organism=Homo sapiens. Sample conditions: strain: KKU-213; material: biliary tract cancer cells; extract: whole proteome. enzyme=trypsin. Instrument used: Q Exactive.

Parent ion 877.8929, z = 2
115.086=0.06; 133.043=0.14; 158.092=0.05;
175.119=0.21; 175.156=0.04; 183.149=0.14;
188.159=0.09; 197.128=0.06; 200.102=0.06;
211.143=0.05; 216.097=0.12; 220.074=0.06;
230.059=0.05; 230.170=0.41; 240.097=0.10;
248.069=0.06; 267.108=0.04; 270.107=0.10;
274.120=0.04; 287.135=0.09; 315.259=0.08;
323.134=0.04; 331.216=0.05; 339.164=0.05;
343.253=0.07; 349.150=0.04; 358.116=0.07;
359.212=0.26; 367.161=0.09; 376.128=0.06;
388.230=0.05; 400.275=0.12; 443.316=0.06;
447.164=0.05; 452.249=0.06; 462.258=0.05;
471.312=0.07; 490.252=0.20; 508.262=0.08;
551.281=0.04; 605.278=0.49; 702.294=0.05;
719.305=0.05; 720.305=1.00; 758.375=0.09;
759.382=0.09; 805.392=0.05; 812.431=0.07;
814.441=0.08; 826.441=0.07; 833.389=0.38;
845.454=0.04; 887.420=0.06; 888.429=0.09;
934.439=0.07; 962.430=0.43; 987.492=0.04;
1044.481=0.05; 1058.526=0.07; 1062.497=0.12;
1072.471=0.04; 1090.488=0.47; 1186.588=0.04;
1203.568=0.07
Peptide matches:
1. [TMT6plex]-EMN[Deamidated]DIEQIC[Carbamidomethyl]SQAS (99%)
Modified residues: a TMT 6/10/11-plex tag on the N-terminus, deamidation on N3 and carbamidomethylation on C9; Monoisotopic mass: 1753.7702 Da; Intensity explained: 65%; Bond coverage: 8 of 12; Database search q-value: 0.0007; Protein match: Xaa-Pro aminopeptidase 3 (XPNPEP3, Q9NQH7); Protein positions: 495-507; Neutral mass: 1753.771 Da; Residues the ladder does not order: C9-S13
Explained peaks:
* 359.21 = b1+
* 490.25 = b2+
* 605.28 = b3+
* 720.31 = b4+
* 833.39 = b5+
* 962.43 = b6+
* 1090.49 = b7+
* 1203.57 = b8+
* 287.14 = y3-H2O+
* 702.29 = b4-H2O+
* 1072.47 = b7-H2O+
* 331.22 = a1+
* 462.26 = a2+
* 805.39 = a5+
* 934.44 = a6+
* 1062.50 = a7+
* 200.10 = internal QA
* 216.10 = internal SQ
* 220.07 = internal C[Carbamidomethyl]S-CO
* 230.06 = internal C[Carbamidomethyl]S-H2O
* 248.07 = internal C[Carbamidomethyl]S
* 274.12 = internal IC[Carbamidomethyl]
* 358.12 = internal C[Carbamidomethyl]SQ-H2O
* 376.13 = internal C[Carbamidomethyl]SQ
* 447.16 = internal C[Carbamidomethyl]SQA
* 133.04 = C(cam) immonium
* 230.17 = intact tag